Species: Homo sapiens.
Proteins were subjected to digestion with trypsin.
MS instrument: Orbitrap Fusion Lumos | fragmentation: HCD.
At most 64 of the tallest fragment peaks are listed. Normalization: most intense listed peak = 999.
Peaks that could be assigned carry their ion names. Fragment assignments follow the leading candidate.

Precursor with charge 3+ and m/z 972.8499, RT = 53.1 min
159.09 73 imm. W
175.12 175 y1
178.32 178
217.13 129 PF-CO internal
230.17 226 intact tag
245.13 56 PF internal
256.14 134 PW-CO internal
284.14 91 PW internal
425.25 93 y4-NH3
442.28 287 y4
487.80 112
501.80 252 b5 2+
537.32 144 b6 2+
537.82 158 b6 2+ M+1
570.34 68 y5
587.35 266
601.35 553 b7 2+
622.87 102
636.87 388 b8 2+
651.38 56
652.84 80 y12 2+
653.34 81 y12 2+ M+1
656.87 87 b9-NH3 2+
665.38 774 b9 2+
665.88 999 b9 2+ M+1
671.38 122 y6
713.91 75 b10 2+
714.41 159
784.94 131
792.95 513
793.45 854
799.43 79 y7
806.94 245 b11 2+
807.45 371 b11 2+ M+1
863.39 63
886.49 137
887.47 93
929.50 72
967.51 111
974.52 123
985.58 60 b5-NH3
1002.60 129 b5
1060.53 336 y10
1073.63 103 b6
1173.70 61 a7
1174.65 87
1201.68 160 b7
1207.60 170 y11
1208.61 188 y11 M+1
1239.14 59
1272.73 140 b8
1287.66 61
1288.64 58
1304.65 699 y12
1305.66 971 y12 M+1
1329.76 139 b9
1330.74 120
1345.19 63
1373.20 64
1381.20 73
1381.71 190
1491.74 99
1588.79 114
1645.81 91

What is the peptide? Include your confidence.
{"[TMT6plex]-TGK[TMT6plex]QEAQAGPWPFSSSQTQPAVR": "near certain, 99%"}

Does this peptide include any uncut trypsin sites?
1 (after K3).

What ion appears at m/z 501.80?
That's b5 2+ at m/z 501.80, in other words the first 5 residues (TGKQE), charge 2+.

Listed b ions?
b5, b6, b7, b8, b9, b10 and b11.